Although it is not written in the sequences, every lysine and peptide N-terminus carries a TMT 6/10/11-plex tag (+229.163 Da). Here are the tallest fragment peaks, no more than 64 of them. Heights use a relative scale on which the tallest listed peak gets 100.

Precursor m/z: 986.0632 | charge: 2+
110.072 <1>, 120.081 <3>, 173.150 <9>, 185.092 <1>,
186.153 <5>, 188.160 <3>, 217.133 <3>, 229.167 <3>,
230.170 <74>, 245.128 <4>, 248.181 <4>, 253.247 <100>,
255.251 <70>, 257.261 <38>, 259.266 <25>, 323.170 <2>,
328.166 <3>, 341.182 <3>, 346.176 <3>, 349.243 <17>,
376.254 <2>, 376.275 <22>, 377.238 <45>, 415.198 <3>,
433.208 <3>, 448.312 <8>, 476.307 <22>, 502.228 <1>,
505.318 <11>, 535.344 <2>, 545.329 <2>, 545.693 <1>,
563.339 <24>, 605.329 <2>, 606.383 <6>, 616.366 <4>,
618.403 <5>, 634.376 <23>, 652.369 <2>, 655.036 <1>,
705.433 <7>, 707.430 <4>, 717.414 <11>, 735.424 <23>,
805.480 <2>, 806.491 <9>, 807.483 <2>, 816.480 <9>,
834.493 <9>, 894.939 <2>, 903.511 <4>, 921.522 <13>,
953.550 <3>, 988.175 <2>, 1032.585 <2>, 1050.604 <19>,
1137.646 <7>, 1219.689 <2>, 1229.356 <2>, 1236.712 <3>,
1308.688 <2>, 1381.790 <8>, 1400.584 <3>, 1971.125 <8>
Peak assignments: 376.275 = y1; 505.318 = y2; 618.403 = y3; 705.433 = y4; 953.550 = y6; 1050.604 = y7; 1236.712 = y9; 377.238 = b1; 476.307 = b2; 563.339 = b3; 634.376 = b4; 735.424 = b5; 834.493 = b6; 921.522 = b7; 1032.585 = y7-H2O; 545.329 = b3-H2O; 616.366 = b4-H2O; 717.414 = b5-H2O; 816.480 = b6-H2O; 903.511 = b7-H2O; 349.243 = a1; 448.312 = a2; 535.344 = a3; 606.383 = a4; 707.430 = a5; 1971.125 = prec; 185.092 = internal-SP; 217.133 = internal-PF-CO; 245.128 = internal-PF; 328.166 = internal-PFT-H2O; 346.176 = internal-PFT; 433.208 = internal-SPFT; 120.081 = immonium F; 230.170 = cleaved tag
Plausible peptides:
  FVSATVSPFTSLEK | 99%
Matched intensity: 56%
Cleavages seen: 12 of 13
Source protein: Aminopeptidase (KIW84_051242, A0A9D4WJM1)
Taxon: Pisum sativum

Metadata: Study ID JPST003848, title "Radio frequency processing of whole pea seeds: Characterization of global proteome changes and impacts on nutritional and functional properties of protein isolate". The sample analysed here came from Lathyrus oleraceus subsp. oleraceus. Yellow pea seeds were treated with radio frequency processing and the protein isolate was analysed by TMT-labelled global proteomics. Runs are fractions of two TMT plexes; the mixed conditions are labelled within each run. Sample details: material: seed protein isolate. Proteins were proteolysed with trypsin. MS/MS acquired on Q Exactive.